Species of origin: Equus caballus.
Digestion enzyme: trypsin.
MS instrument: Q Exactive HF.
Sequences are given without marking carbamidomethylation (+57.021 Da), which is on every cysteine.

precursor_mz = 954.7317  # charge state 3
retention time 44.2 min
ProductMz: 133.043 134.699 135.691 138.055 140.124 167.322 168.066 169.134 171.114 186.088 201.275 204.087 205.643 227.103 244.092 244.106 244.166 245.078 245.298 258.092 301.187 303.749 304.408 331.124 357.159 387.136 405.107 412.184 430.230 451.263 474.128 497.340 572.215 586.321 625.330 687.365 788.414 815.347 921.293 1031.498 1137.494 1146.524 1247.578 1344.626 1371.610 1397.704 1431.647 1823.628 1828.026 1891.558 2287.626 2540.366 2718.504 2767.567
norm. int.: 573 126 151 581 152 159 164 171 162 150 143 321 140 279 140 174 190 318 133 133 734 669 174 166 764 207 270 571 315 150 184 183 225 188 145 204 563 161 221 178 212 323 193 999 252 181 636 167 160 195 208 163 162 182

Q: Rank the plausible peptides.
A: DECCPVCPEGQVSPTDDQTTGVEGPK
Estimated confidence: 99%

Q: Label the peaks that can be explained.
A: 133.043 immonium C(cam), 244.166 y2+, 245.078 b2+, 301.187 y3+, 357.159 internal CPV, 387.136 internal CPE, 405.107 b3+, 412.184 internal PEGQ, 430.230 y4+, 586.321 y6+, 687.365 y7+, 788.414 y8+, 921.293 b7+, 1031.498 y10+, 1146.524 y11+, 1247.578 y12+, 1344.626 y13+, 1431.647 y14+

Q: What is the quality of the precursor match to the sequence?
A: Calculation gives m/z 954.7336, hence an error of -2.0 ppm.

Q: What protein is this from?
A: Collagen type I alpha 1 chain (COL1A1, A0A9L0RB71), residues 81 to 106.

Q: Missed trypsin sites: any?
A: Missed cleavages: none.

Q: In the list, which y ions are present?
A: y2, y3, y4, y6, y7, y8, y10, y11, y12, y13 and y14.